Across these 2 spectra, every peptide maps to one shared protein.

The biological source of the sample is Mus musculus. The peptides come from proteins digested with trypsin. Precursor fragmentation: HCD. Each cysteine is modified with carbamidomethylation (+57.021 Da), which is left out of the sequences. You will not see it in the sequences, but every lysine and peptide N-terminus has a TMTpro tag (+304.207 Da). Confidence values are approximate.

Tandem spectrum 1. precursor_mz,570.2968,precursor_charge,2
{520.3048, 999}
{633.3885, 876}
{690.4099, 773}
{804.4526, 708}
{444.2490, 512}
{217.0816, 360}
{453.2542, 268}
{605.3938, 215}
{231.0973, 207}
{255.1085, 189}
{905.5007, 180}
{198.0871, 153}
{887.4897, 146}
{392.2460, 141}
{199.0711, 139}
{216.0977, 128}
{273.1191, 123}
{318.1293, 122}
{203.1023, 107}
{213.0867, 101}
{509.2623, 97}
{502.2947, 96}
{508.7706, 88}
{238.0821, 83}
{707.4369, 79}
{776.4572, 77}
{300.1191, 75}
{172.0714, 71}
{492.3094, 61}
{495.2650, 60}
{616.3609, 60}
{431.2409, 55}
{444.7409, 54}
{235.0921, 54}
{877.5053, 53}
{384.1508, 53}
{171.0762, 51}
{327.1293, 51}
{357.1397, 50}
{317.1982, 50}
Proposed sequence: SQIGNTES - 99%
Peak labels:
520.3048 b2
633.3885 b3
690.4099 b4
804.4526 b5
217.0816 y2-H2O
605.3938 a3
231.0973 int TE
255.1085 int GNT-H2O
905.5007 b6
198.0871 int NT-H2O
887.4897 b6-H2O
392.2460 b1
216.0977 int NT
273.1191 int GNT
318.1293 y3-H2O
203.1023 int TE-CO
213.0867 int TE-H2O
502.2947 b2-H2O
776.4572 a5
172.0714 int GN
492.3094 a2
616.3609 b3-NH3
235.0921 y2
877.5053 a6

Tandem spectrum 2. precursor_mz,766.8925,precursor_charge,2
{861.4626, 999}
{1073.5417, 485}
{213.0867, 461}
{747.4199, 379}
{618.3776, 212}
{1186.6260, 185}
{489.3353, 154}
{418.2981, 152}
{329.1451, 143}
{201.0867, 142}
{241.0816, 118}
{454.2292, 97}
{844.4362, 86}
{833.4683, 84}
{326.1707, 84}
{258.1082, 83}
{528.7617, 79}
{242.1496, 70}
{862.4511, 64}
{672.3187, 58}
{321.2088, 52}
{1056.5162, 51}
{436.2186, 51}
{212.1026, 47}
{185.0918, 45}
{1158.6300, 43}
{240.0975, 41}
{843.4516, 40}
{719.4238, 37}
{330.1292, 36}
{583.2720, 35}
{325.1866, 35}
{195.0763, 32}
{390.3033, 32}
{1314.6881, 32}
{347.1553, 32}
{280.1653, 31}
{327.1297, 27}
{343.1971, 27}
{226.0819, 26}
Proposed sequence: LAEENPDLQEA - 99%
Peak labels:
861.4626 b5
1073.5417 b7
213.0867 int PD
747.4199 b4
618.3776 b3
1186.6260 b8
489.3353 b2
418.2981 b1
329.1451 y3-H2O
201.0867 y2-H2O
454.2292 int PDLQ
844.4362 b5-NH3
833.4683 a5
326.1707 int PDL
258.1082 int QE
242.1496 int LQ
672.3187 y6
1056.5162 b7-NH3
212.1026 int NP
185.0918 int PD-CO
1158.6300 a8
240.0975 int QE-H2O
843.4516 b5-H2O
719.4238 a4
330.1292 y3-NH3
583.2720 int PDLQE
390.3033 a1
1314.6881 b9
347.1553 y3
327.1297 int NPD

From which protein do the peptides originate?
Ganglioside-induced differentiation-associated protein 1 (Gdap1, O88741).

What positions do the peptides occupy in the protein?
SQIGNTES (162-169), LAEENPDLQEA (174-184).

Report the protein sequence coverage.
Together they cover 19 out of 358 residues (5%).